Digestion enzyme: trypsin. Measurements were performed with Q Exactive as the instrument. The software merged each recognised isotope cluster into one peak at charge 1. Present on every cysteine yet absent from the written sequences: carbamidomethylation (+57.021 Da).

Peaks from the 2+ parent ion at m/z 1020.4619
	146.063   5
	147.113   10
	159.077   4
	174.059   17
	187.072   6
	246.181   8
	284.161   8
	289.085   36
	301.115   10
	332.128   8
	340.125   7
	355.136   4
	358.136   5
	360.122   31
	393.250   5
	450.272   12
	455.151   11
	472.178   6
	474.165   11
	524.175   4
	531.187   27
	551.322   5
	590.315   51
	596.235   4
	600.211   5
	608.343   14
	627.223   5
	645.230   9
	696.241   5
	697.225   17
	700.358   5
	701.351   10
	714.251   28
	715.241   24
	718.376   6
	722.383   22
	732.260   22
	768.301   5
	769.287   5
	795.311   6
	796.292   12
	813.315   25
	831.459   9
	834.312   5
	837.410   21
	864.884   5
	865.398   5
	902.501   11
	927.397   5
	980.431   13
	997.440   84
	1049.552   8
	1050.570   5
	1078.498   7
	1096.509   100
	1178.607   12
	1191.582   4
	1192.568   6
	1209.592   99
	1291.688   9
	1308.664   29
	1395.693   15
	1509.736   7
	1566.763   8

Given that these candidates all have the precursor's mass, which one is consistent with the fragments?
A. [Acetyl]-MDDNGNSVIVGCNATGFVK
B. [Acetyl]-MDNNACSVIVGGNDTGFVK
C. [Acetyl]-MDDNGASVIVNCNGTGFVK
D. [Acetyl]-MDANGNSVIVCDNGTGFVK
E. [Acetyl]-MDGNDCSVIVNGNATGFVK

Choose D, [Acetyl]-MDANGNSVIVCDNGTGFVK. In terms of matched b and y ions, the counts are 7 for A, 8 for B, 9 for C, 22 for D and 7 for E.

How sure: 0.99
Explained peaks:
146.063,a1+
147.113,y1+
159.077,int(GT)
174.059,b1+
187.072,int(DA)
246.181,y2+
289.085,b2+
301.115,int(DAN)
332.128,a3+
358.136,int(DANG)
360.122,b3+
393.250,y3+
450.272,y4+
474.165,b4+
531.187,b5+
551.322,y5+
608.343,y6+
627.223,b6-H2O+
645.230,b6+
714.251,b7-H2O+
715.241,b7-NH3+
722.383,y7+
732.260,b7+
813.315,b8-H2O+
837.410,y8+
927.397,b9-NH3+
997.440,y9+
1078.498,y10-H2O+
1096.509,y10+
1191.582,y11-H2O+
1192.568,y11-NH3+
1209.592,y11+
1308.664,y12+
1395.693,y13+
1509.736,y14+
1566.763,y15+